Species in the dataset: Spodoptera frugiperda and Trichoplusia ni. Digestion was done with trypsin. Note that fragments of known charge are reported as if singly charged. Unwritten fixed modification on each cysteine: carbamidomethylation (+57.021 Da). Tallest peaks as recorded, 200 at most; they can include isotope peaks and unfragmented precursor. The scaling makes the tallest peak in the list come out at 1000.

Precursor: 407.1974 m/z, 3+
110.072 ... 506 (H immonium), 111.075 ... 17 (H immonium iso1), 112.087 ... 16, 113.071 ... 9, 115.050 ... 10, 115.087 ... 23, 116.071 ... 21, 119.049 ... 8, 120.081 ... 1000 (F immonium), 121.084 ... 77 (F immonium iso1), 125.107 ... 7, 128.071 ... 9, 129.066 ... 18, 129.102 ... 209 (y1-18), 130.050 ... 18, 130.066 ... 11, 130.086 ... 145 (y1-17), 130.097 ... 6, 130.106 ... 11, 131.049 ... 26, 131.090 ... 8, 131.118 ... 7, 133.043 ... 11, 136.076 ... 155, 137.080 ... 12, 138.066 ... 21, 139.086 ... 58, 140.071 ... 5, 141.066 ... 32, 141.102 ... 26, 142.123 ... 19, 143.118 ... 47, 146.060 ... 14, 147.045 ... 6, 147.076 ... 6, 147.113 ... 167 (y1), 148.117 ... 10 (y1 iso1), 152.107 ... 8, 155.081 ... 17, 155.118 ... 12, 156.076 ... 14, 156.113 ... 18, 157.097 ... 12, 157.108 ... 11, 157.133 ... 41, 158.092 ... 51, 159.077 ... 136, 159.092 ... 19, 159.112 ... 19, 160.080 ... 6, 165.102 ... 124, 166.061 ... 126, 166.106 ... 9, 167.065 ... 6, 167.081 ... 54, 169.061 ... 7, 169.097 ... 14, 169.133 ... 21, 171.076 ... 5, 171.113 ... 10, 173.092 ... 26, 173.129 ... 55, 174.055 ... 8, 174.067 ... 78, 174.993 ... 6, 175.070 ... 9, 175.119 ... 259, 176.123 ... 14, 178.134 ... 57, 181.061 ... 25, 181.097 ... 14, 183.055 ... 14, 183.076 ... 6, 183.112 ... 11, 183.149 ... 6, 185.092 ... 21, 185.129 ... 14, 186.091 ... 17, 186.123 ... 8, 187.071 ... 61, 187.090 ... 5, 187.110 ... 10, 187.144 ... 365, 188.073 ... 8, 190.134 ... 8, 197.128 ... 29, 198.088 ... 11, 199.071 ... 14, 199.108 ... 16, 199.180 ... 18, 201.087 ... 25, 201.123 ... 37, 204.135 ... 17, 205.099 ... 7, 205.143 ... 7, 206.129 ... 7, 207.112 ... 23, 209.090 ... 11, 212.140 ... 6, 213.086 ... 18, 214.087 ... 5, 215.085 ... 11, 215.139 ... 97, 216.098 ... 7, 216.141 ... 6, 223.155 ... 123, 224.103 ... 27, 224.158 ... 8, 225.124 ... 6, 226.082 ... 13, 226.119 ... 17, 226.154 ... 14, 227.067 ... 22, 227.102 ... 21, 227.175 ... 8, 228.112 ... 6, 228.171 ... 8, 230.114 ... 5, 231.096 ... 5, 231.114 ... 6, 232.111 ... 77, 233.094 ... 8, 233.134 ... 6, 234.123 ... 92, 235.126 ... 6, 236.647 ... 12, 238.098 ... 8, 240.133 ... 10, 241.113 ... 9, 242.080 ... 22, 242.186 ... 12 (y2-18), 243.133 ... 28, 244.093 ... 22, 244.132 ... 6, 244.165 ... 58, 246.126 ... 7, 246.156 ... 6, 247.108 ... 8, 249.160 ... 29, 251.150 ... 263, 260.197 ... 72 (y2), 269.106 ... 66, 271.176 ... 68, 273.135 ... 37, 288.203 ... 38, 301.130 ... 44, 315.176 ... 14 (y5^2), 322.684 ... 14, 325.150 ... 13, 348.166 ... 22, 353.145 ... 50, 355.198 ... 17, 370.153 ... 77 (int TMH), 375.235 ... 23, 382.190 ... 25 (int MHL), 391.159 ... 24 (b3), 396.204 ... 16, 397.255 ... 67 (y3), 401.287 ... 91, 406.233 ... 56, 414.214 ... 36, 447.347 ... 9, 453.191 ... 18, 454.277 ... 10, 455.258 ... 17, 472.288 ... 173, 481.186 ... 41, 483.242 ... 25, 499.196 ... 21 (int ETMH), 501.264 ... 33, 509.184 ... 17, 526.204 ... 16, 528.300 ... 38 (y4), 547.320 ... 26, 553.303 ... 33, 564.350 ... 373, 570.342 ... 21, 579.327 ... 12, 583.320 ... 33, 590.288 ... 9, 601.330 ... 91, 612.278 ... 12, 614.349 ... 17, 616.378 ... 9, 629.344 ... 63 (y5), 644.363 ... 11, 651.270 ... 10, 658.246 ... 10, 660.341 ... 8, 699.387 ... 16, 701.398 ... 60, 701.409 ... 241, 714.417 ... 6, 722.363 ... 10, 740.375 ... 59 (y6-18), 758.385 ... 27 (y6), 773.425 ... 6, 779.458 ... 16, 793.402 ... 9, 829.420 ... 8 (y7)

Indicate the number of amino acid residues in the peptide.
A total of 10 residues.

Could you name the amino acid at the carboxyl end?
K = lysine.

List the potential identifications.
FQDAETMHLK, 99%

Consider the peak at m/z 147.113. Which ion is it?
m/z 147.113 = y1; the last residue (K), charge 1+.

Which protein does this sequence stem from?
Amyloid protein-binding protein 2 isoform X1 (LOC118269054, A0A9R0DVX5, Spodoptera frugiperda), residues 495 to 504 (other genes whose proteins hold it: 3).